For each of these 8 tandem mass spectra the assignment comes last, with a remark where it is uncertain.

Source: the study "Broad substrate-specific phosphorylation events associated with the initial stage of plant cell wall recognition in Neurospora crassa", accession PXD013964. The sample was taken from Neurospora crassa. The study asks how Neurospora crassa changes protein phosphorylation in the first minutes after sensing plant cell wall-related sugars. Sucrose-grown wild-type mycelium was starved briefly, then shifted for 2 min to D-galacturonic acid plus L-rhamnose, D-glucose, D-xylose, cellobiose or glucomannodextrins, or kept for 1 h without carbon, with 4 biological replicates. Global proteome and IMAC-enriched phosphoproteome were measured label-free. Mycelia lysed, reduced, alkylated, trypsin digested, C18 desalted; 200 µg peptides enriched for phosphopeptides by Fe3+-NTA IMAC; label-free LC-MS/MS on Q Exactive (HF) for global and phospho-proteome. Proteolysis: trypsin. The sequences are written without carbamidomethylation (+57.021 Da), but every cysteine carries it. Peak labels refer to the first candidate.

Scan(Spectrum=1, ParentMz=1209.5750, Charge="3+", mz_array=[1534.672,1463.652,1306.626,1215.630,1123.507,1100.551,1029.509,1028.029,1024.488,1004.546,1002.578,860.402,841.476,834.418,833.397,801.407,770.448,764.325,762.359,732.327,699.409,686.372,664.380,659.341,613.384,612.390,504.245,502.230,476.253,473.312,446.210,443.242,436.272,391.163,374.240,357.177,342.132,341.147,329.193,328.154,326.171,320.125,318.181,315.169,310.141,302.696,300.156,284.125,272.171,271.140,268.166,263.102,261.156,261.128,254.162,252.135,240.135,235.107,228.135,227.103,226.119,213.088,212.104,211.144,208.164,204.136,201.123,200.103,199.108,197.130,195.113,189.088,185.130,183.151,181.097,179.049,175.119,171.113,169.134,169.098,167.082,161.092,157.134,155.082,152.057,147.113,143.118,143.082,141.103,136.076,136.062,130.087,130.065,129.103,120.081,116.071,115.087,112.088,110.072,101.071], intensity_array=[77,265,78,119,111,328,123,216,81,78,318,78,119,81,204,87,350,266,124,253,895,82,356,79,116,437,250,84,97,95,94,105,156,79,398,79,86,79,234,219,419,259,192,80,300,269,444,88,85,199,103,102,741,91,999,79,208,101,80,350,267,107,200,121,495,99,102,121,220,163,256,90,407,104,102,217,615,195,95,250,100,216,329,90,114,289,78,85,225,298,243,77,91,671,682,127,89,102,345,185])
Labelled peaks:
y(1) +K	147.11
y(2) +G	204.14
y(3) +G	261.16
y(4) +I	374.24
y(5) +V	473.31
y(7) +PE	699.41
y(8) +A	770.45
y(9) +A	841.48
y(10) +Y	1004.55
y(12) +PN	1215.63
b(2) +IA	185.13
b(3) +D	300.16
b(5) +FG	504.25
b(27)++	1463.65
y(1)-H2O	129.10
y(1)-NH3	130.09
a(2)	157.13
a(5)	476.25
int IGG	228.14
int AAP	240.14
int LSN	315.17
int FGL	318.18
int DFG	320.13
int PEV	326.17
int ADFG	391.16
int SNIM	446.21
Imm-F	120.08
Imm-Y	136.08
Leading candidate: IADFGLSNIMTDGNFLKTSCGS[+79.9663]PNYAAPEVIGGK at M+2
Confidence: 55%
Lower-ranked matches: IADFGLSNIMTDGNFLKTS[+79.9663]CGSPNYAAPEVIGGK at M+2, probability 15%; IADFGLSNIMT[+79.9663]DGNFLKTSCGSPNYAAPEVIGGK at M+2, probability 5%; IADFGLS[+79.9663]NIMTDGNFLKTSCGSPNYAAPEVIGGK at M+2, probability 5%
Same sequence; the site is what is uncertain.

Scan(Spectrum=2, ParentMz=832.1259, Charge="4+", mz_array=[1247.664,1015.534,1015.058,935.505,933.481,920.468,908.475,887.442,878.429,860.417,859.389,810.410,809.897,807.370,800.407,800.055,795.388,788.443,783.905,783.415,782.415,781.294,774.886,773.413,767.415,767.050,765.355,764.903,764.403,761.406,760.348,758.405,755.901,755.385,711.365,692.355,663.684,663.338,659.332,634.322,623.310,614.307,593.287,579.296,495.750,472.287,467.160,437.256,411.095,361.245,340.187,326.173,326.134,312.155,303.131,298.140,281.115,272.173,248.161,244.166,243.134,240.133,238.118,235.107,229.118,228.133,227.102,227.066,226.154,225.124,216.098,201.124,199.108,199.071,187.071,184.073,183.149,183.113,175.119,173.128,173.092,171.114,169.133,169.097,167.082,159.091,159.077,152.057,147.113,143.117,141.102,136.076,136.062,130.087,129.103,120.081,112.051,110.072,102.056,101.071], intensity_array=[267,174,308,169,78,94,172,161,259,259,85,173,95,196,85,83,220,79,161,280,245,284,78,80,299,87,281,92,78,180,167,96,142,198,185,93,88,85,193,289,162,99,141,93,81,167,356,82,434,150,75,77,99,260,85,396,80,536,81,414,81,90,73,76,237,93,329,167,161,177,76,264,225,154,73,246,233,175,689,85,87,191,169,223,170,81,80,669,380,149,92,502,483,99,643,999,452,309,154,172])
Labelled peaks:
y(1) +K	147.11
y(2) +T	248.16
y(5) +DTE	593.29
y(6) +V	692.36
y(7) +D	807.37
y(8) +L	920.47
b(5)	634.32
b(7) +PE	860.42
y(1)-H2O	129.10
y(1)-NH3	130.09
b(2)-NH3	227.10
Imm-Q	101.07
Imm-E	102.06
Imm-F	120.08
Imm-Y	136.08
Leading candidate: KDQYVPEVS[+79.9663]ALDFTQNSESGQLDVDTETK at M+2
Confidence: 60%
Lower-ranked matches: KDQYVPEVS[+79.9663]ALDFTQN[+0.9840]SESGQLDVDTETK at M+1, probability 10%
Deamidation and a 13C precursor both add about 1 Da.

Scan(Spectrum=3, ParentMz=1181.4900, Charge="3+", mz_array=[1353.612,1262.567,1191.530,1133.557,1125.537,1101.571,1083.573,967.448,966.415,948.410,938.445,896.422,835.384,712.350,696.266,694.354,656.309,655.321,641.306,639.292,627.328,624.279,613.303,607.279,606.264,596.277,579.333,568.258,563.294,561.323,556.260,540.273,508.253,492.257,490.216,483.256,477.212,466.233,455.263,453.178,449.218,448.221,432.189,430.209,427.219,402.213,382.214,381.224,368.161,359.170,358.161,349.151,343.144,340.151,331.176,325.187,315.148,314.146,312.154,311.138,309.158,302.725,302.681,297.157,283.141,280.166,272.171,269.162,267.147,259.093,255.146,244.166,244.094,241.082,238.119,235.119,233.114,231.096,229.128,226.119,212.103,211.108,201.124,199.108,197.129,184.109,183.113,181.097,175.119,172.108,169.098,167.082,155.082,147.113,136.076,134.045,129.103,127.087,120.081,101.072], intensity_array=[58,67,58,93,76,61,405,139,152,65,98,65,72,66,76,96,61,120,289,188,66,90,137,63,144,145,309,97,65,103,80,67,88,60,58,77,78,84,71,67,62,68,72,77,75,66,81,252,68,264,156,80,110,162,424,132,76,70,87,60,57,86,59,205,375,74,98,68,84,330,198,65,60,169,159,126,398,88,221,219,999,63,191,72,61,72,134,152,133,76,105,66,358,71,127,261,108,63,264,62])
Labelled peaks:
y(1) +D	134.05
y(2) +V	233.11
b(2) +FY	311.14
b(3) +G	368.16
b(7)	624.28
b(11)	966.42
b(14) +PGA	1191.53
b(15) +A	1262.57
b(7)-H2O	606.26
b(11)-H2O	948.41
a(2)	283.14
Imm-F	120.08
Imm-Y	136.08
Leading candidate: FYGAGGAPGGMPGAAPGGFPGGAPGSNDNEGPT[+79.9663]VEEVD at M+2
Confidence: 20%
Lower-ranked matches: FYGAGGAPGGMPGAAPGGFPGGAPGS[+79.9663]NDN[+0.9840]EGPTVEEVD at M+1, probability 20%; FYGAGGAPGGMPGAAPGGFPGGAPGS[+79.9663]N[+0.9840]DNEGPTVEEVD at M+1, probability 15%

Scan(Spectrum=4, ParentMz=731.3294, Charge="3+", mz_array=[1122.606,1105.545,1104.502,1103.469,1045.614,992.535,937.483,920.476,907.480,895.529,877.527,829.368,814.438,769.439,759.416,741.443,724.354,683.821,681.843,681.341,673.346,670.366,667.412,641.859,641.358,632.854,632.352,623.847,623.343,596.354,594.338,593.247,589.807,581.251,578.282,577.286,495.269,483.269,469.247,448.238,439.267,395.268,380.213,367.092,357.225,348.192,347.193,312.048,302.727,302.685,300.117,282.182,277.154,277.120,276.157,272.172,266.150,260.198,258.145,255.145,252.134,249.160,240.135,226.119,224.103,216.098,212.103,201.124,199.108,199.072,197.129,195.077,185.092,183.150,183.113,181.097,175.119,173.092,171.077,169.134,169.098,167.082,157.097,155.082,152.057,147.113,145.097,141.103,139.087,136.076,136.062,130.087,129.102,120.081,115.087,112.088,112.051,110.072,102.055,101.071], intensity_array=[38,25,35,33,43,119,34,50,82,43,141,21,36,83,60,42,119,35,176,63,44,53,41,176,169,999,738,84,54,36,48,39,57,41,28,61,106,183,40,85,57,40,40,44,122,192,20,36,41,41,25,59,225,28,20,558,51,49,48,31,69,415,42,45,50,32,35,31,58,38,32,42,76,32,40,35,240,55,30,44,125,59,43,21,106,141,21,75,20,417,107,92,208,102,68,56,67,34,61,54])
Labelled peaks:
y(1) +K	147.11
y(2) +E	276.16
y(3) +A	347.19
y(4) +T	448.24
y(5) +E	577.29
y(6) +F	724.35
y(8) +PV	920.48
b(2) +YI	277.15
b(3) +A	348.19
b(11)	1104.50
y(1)-H2O	129.10
y(1)-NH3	130.09
y(2)-H2O	258.15
y(10)-NH3++	593.25
a(2)	249.16
int AAP	240.14
Imm-Q	101.07
Imm-E	102.06
Imm-F	120.08
Imm-Y	136.08
Leading candidate: YIAAPSGSQNDS[+79.9663]PVFETAEK at M+1
Confidence: 90%
Species: Neurospora crassa

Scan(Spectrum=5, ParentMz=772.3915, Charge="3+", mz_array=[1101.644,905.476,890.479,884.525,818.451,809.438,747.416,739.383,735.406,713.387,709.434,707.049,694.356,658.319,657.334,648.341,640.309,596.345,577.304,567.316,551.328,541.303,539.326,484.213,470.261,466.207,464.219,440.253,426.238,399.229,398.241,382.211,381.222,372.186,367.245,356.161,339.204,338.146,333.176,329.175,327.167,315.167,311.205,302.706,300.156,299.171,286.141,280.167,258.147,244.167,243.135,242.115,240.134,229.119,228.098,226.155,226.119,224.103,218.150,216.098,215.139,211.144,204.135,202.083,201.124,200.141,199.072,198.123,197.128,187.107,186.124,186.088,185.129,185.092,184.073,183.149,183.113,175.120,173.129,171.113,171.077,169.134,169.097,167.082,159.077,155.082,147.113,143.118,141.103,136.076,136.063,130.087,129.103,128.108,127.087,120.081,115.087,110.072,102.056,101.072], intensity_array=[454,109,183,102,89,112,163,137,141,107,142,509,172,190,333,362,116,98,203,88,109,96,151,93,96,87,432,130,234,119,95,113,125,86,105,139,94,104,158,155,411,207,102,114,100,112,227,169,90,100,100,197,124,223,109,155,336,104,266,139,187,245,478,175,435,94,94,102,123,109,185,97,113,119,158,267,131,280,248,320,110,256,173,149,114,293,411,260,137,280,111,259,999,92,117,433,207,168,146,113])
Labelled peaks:
y(1) +K	147.11
y(2) +G	204.14
y(3) +E	333.18
y(4) +M	464.22
y(5) +I	577.30
y(6) +A	648.34
y(7) +V	747.42
y(8) +A	818.45
y(9) +S	905.48
b(2) +VT	201.12
b(3) +G	258.15
y(1)-H2O	129.10
y(1)-NH3	130.09
y(2)-H2O	186.12
y(2)-NH3	187.11
y(3)-H2O	315.17
y(4)-NH3++	224.10
b(2)-H2O	183.11
b(3)-H2O	240.13
b(4)-H3PO4	327.17
b(5)-H3PO4	426.24
b(6)-H3PO4	539.33
b(7)-H3PO4	596.35
b(8)-H3PO4	709.43
a(2)	173.13
int GID	286.14
int NSAV	372.19
Imm-E	102.06
Leading candidate: VTGS[+79.9663]VIGIDLGTTNSAVAIMEGK at M+2
Confidence: 45%
Lower-ranked matches: VTGSVIGIDLGT[+79.9663]TNSAVAIMEGK at M+2, probability 25%; VTGSVIGIDLGTT[+79.9663]NSAVAIMEGK at M+2, probability 25%
Same sequence; the site is what is uncertain.
Species: Neurospora crassa

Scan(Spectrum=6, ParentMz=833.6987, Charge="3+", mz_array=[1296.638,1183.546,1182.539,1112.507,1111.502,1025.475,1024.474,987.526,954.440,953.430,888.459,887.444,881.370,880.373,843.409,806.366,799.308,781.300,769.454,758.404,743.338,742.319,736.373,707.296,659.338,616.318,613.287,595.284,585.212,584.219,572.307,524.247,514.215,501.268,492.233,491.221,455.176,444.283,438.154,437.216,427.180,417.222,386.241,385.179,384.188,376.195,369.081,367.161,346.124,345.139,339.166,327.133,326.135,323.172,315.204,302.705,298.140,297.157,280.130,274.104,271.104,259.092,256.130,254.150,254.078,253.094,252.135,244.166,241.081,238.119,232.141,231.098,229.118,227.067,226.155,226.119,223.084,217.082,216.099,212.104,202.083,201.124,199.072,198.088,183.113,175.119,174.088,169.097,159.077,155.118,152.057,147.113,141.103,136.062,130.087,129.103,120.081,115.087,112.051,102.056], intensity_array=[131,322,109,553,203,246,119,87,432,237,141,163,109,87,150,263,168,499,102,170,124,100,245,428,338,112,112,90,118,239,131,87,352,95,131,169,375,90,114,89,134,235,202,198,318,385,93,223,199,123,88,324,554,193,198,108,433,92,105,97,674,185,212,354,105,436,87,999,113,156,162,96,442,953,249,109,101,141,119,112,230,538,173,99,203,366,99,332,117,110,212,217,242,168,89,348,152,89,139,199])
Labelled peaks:
y(1) +R	175.12
y(2) +G	232.14
y(4) +GQ	417.22
y(6) +AQ	616.32
b(2) +DL	229.12
y(9)-H3PO4	843.41
a(2)	201.12
Imm-E	102.06
Leading candidate: DLANDETAAAAAAATEAS[+79.9663]SAAQGQGR at M+1
Confidence: 35%
Lower-ranked matches: DLANDETAAAAAAATEASS[+79.9663]AAQGQGR at M+1, probability 25%
Same sequence; the site is what is uncertain.

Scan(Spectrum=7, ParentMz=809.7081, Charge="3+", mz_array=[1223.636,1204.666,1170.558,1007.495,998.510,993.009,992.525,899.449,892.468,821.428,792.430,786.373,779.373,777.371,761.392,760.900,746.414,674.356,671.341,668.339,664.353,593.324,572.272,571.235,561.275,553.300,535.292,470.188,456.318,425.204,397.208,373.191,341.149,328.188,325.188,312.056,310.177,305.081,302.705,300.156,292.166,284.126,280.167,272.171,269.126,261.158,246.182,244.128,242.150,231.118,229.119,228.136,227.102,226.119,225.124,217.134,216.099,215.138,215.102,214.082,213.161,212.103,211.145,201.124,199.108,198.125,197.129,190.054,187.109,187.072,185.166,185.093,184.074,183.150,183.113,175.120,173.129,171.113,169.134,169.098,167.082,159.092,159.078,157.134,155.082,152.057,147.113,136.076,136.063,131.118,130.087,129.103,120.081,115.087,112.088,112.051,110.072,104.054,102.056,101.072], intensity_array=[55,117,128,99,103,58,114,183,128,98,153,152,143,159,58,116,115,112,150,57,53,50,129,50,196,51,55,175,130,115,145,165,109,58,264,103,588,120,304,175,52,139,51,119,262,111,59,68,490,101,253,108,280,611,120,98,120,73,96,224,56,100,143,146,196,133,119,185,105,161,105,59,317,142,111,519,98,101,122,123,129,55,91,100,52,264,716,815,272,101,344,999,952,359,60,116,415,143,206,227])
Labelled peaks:
y(1) +K	147.11
y(2) +Y	310.18
y(3) +S	397.21
y(3)++	199.11
y(5) +PV	593.32
y(11)	1204.67
y(14)++ +HEI	792.43
y(18)++	992.53
b(3) +SGS[+79.9663]	312.06
y(1)-H2O	129.10
y(1)-NH3	130.09
y(2)-H2O	292.17
b(3)-H3PO4	214.08
Imm-Q	101.07
Imm-E	102.06
Imm-M	104.05
Imm-H	110.07
Imm-R-NH3	112.09
Imm-Y	136.08
Leading candidate: SGS[+79.9663]MSQNAHEIAEALRAPVSYK at M+1
Confidence: 25%
Lower-ranked matches: S[+79.9663]GSMSQNAHEIAEALRAPVSYK at M+1, probability 25%; S[+79.9663]GSMSQN[+0.9840]AHEIAEALRAPVSYK, probability 25%

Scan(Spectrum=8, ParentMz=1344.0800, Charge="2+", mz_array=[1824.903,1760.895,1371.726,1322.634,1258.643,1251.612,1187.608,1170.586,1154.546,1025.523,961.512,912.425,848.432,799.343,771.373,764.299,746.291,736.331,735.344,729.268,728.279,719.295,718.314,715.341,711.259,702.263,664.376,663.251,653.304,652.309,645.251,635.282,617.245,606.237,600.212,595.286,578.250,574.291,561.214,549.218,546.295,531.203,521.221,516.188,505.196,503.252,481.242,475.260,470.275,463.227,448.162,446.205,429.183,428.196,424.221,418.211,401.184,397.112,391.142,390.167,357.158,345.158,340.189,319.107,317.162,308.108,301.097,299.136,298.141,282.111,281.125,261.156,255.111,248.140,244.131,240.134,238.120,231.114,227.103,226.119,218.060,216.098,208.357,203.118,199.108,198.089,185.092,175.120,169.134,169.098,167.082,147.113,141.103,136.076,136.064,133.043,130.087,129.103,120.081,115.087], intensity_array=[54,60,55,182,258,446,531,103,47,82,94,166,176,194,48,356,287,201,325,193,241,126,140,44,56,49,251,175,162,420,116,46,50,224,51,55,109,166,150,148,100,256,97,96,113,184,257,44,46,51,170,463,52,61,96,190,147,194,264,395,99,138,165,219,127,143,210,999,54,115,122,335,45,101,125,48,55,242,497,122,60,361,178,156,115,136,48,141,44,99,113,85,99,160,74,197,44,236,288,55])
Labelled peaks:
y(1) +K	147.11
y(2) +N	261.16
y(3) +Y	424.22
y(4) +G	481.24
y(5) +N	595.29
y(6) +G	652.31
y(7) +M[+15.9949]	799.34
y(8) +L	912.43
y(9) +L	1025.52
y(10) +E	1154.55
y(11) +P	1251.61
y(12) +A	1322.63
y(16)	1824.90
b(2) +TN	216.10
b(3) +T[+79.9663]	397.11
y(1)-H2O	129.10
y(1)-NH3	130.09
y(2)-NH3	244.13
y(5)-NH3	578.25
y(6)-NH3	635.28
y(7)-CH4SO	735.34
y(8)-CH4SO	848.43
y(9)-CH4SO	961.51
y(11)-CH4SO	1187.61
y(12)-CH4SO	1258.64
y(12)-NH3++	653.30
y(13)-CH4SO	1371.73
y(16)-CH4SO	1760.90
b(2)-H2O	198.09
b(3)-H3PO4	299.14
b(4)-H3PO4	446.21
b(5)-H3PO4	606.24
b(6)-H3PO4	663.25
b(7)-H3PO4	764.30
int APE	298.14
int CGT-H2O	301.10
int CGT	319.11
int PEL	340.19
int PEY	390.17
int PEYL	503.25
int PEYLA	574.29
Imm-F	120.08
Imm-C(cam)	133.04
Imm-Y	136.08
Leading candidate: TNT[+79.9663]FCGTPEYLAPELLM[+15.9949]GNGYNK at M+1
Confidence: 80%
Lower-ranked matches: T[+79.9663]NTFCGTPEYLAPELLM[+15.9949]GNGYNK at M+1, probability 10%; TNTFCGT[+79.9663]PEYLAPELLM[+15.9949]GNGYNK at M+1, probability 5%
Same sequence; the site is what is uncertain.
Species: Neurospora crassa